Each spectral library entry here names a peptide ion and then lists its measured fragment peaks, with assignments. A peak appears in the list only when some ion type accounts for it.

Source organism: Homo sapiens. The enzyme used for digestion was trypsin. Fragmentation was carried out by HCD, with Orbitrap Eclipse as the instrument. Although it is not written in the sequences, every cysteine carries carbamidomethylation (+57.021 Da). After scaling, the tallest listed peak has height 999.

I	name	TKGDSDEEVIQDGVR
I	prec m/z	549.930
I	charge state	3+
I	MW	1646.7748
> 175.119	318 y(1)+
> 278.646	80 y(5)-H2O++
> 331.208	398 y(3)+
> 446.236	400 y(4)+
> 557.274	250 y(5)-NH3+
> 574.294	999 y(5)+
> 604.259	148 b(6)+
> 687.379	836 y(6)+
> 733.298	242 b(7)+
> 786.444	316 y(7)+
> 862.337	574 b(8)+
> 961.413	480 b(9)+
Assignment confidence: very high

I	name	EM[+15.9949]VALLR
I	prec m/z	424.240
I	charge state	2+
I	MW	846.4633
> 175.119	548 y(1)+
> 259.074	395 b(2)-H2O+
> 401.287	279 y(3)+
> 472.327	733 y(4)+
> 571.390	999 y(5)+
Assignment confidence: very high

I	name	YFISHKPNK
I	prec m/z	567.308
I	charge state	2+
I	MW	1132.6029
> 129.103	426 y(1)-H2O+
> 136.075	999 imm Y
> 283.144	691 a(2)+
> 311.141	325 b(2)+
> 358.208	241 y(3)+
> 485.777	209 y(8)++
> 710.398	505 y(6)+
> 823.469	174 y(7)+
Assignment confidence: very high

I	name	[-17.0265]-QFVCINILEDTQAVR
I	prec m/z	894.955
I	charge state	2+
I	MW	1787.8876
> 133.043	511 imm C(cam)
> 175.119	279 y(1)+
> 228.135	103 internal IN
> 246.127	149 internal CI-CO
> 260.107	67 internal VC
> 274.121	74 internal CI
> 274.186	102 y(2)+
> 345.224	82 y(3)+
> 358.176	155 b(3)+
> 388.166	231 internal CIN
> 490.214	80 a(4)+
> 518.208	267 b(4)+
> 574.328	223 y(5)+
> 631.289	118 b(5)+
> 689.358	271 y(6)+
> 745.335	86 b(6)+
> 818.403	410 y(7)+
> 858.422	140 b(7)+
> 859.429	140 b(7)+ isotope
> 931.483	999 y(8)+
> 1044.574	265 y(9)+
> 1141.590	143 y(10)-NH3+
> 1158.616	765 y(10)+
> 1271.700	204 y(11)+
Assignment confidence: very high